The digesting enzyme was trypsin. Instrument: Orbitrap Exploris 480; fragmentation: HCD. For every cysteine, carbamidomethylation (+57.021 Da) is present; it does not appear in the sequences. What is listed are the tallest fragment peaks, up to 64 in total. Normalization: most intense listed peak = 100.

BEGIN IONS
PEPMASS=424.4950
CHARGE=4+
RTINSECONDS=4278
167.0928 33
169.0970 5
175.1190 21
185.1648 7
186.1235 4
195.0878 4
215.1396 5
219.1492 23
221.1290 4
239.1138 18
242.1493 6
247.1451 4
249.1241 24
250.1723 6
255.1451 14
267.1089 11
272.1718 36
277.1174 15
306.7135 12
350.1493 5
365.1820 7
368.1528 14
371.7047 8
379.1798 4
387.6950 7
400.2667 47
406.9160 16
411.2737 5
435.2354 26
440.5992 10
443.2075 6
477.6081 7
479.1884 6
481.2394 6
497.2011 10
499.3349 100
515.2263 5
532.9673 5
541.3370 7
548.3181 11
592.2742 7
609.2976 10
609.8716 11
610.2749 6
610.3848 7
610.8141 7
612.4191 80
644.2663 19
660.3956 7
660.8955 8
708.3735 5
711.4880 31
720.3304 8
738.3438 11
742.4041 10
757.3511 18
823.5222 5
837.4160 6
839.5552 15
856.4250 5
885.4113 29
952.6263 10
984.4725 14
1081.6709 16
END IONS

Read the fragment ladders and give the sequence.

The uncharged mass of the precursor at m/z 424.4950 (4+) is 1693.951 Da.

From the C-terminus, the y series, with water plus one proton (19.018) as its origin:
y1 175.1190: +156.1012 = R
y2 272.1718: +97.0528 = P
y3 400.2667: +128.0949 = K
y4 499.3349: +99.0682 = V
y5 612.4191: +113.0842 = L/I
y6 711.4880: +99.0689 = V
y7 839.5552: +128.0672 = Q
y8 952.6263: +113.0711 = L/I
y9 1081.6709: +129.0446 = E
From the final y ion to the full peptide (MH+): 613.29 = a gap, left open

b ladder as read from the N-terminus, with a proton (1.007) as the base:
b2 247.1451: +246.1378 = a gap that may be F + V (this step gives no order)
b? 856.4250: +609.2799 = a gap, left open
b? 984.4725: +128.0475 = Q

Between the cleavages of b 247.1451 and y 1081.6709, by the precursor mass: 367.15 = a gap, left open

That gives [gap 246.1378][gap 367.15]ELQVLVKPR; these steps do not settle the rest. Mass does not tell L from I, so L stands for either.

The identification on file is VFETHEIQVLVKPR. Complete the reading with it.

VF accounts for the 246.1378 gap (calc. 246.137).
ETH accounts for the 367.15 gap (calc. 367.149).
Peptide mass: 1693.952 Da (calculated).

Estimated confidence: 99%
Explained peaks: 175.1190 = y(1) | 219.1492 = a(2) | 239.1138 = int(TH) | 242.1493 = int(IQ) | 247.1451 = b(2) | 249.1241 = int(FE-CO) | 250.1723 = y(4)++ | 255.1451 = y(2)-NH3 | 267.1089 = int(HE) | 272.1718 = y(2) | 277.1174 = int(FE) | 306.7135 = y(5)++ | 400.2667 = y(3) | 406.9160 = y(10)+++ | 440.5992 = y(11)+++ | 481.2394 = int(THEI) | 497.2011 = int(ETHE) | 499.3349 = y(4) | 515.2263 = int(FETH) | 541.3370 = y(9)++ | 609.8716 = y(10)++ | 612.4191 = y(5) | 660.3956 = y(11)++ | 660.8955 = y(11)++ 13C | 711.4880 = y(6) | 839.5552 = y(7) | 856.4250 = b(7) | 952.6263 = y(8) | 984.4725 = b(8) | 1081.6709 = y(9)